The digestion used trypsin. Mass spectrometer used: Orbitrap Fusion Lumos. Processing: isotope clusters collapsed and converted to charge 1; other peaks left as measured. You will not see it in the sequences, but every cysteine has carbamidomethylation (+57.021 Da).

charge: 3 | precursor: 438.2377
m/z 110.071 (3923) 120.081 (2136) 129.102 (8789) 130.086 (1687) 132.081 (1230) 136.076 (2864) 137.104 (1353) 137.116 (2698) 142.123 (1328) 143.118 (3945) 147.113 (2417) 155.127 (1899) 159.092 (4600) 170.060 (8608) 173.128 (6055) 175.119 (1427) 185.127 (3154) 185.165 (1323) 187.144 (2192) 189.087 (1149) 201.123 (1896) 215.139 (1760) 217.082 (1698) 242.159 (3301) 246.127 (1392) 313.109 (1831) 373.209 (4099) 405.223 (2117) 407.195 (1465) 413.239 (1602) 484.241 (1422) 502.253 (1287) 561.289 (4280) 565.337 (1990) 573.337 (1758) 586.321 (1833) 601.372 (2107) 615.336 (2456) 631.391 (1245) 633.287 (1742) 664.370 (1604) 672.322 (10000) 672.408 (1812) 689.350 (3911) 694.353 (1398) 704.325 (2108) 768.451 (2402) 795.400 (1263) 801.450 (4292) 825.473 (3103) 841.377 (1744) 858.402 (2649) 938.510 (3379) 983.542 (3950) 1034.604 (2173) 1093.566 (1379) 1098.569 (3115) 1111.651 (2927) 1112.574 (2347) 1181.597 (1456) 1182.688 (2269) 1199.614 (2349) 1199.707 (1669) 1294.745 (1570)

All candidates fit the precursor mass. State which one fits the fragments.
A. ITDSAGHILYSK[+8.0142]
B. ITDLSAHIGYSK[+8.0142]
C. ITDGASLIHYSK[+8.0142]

A, ITDSAGHILYSK[+8.0142]. Ion types: b and y; matched: 12 for A, 7 for B and 8 for C.

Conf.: 99%
Fragment assignments:
y1 155.127
y2 242.159
y3 405.223
y5 631.391
y6 768.451
y7 825.473
y7(2+) 413.239
y9 983.542
y10 1098.569
y11 1199.614
b2 215.139
b8 795.400
y1-18 137.116
y11-18 1181.597
a2 187.144
Imm-H 110.071
Imm-Y 136.076